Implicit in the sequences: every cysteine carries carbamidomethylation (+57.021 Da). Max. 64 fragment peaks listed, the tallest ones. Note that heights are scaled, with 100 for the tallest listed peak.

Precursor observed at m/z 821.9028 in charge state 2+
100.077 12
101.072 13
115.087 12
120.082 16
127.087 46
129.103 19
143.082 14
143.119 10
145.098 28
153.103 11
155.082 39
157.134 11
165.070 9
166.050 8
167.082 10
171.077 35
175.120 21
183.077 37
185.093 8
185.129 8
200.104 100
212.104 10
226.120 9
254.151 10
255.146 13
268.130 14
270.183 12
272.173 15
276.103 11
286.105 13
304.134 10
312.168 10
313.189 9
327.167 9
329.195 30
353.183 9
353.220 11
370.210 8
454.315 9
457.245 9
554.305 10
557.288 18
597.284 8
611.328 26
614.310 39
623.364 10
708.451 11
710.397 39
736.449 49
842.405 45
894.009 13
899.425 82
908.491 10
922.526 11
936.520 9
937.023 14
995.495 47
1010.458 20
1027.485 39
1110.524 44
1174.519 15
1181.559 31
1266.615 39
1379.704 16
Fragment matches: y1 at 175.120, y2 at 272.173, y3 at 329.195, y5 at 557.288, y6 at 614.310, y8 at 842.405, y9 at 899.425, y10 at 1027.485, y11 at 1174.519, b2 at 200.104, b3 at 313.189, b4 at 370.210, y2-NH3 at 255.146, y3-NH3 at 312.168, y6-NH3 at 597.284, y10-NH3 at 1010.458, y11-CH4SO at 1110.524, y13-CH4SO at 1266.615, y14-CH4SO at 1379.704, b2-NH3 at 183.077, b4-NH3 at 353.183, int LGV at 270.183, int GVM[Oxidation] at 304.134, Q immonium at 101.072
Peptide candidates:
1. AQLGVM[Oxidation]QGPMGPMGPR (0.99)
Modifications: oxidation on M6
Calculated monoisotopic mass: 1641.7789 Da
Mass error: +7.4 ppm
Intensity explained: 49%
Protein match: Collagen alpha-1(II) chain (COL2A1, P02458)
Precursor neutral mass: 1641.791 Da
Specificity: one end was not made by the enzyme
Residues whose order the peaks leave open: A1-Q2, P9-M10, P12-M13

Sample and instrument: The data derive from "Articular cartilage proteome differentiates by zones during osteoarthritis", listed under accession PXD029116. The sample analysed here came from Homo sapiens. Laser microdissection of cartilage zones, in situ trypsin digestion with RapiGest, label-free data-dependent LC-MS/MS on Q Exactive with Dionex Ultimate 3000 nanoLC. Sample details: material: articular cartilage; extract: superficial zone. Proteins were digested with trypsin. The mass spectrometer was Q Exactive.